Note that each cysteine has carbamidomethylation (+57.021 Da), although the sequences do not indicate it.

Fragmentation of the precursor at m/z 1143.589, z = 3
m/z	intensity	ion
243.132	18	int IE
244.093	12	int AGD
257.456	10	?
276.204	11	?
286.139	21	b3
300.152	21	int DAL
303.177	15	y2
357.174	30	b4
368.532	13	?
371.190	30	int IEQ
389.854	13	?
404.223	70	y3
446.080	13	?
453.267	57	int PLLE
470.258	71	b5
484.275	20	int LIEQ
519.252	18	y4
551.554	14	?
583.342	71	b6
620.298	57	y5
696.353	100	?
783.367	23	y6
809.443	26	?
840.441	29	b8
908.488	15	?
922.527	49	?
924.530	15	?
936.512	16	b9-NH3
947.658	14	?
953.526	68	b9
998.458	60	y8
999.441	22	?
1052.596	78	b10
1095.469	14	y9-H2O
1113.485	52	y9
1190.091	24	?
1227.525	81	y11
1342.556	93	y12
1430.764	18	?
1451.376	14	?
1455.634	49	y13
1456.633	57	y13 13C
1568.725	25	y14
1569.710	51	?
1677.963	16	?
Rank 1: AVDALIEQLVPLLEAGDIIIDGGN(deam)SQYTDTQR
Reliability: 90%
Other candidates: n/a
Formula: C149H242N38O54; Calculated mass: 3427.7359 Da; Explained intensity: 73%; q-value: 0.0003; From protein: 6-phosphogluconate dehydrogenase, decarboxylating (TRIADDRAFT_64046, B3S0A8); Observed mass: 3427.745 Da; Order not fixed by the main ion series: A1-D3, E7-Q8, P11-I18, S25-Q26, Q31-R32

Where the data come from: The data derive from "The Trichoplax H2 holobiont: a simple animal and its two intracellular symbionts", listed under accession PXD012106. Taxonomy: Trichoplax sp. H2. Recorded for this sample: material: whole animals. Proteins were proteolysed with trypsin. Fragmentation: HCD; instrument: Q Exactive.